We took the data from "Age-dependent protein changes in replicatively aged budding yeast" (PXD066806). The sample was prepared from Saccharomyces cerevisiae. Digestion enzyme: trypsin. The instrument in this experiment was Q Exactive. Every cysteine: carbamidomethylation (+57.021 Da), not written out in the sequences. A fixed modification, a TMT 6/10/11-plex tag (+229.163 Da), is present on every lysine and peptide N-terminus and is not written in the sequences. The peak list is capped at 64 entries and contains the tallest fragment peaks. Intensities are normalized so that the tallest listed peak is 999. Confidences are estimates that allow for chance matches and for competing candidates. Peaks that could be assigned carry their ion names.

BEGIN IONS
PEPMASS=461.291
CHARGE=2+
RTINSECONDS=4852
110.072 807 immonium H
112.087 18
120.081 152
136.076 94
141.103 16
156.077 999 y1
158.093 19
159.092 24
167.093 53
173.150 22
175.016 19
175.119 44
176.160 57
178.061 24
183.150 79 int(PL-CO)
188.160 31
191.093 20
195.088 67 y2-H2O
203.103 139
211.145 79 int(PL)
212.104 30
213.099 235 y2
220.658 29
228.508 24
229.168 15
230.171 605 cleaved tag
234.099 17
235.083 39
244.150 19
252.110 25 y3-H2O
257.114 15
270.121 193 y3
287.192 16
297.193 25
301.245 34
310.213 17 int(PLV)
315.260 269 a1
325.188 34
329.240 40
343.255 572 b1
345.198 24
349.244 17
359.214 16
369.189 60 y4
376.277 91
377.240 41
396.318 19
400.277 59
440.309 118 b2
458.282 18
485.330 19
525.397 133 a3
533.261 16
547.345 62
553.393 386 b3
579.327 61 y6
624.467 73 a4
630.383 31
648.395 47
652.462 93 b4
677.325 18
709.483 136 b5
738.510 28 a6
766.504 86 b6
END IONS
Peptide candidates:
1) LPLVGGH: 0.99
Modified residues: only the fixed ones | Explained intensity: 77% | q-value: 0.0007 | Specificity: one end was not made by the enzyme | Residues whose order the peaks leave open: none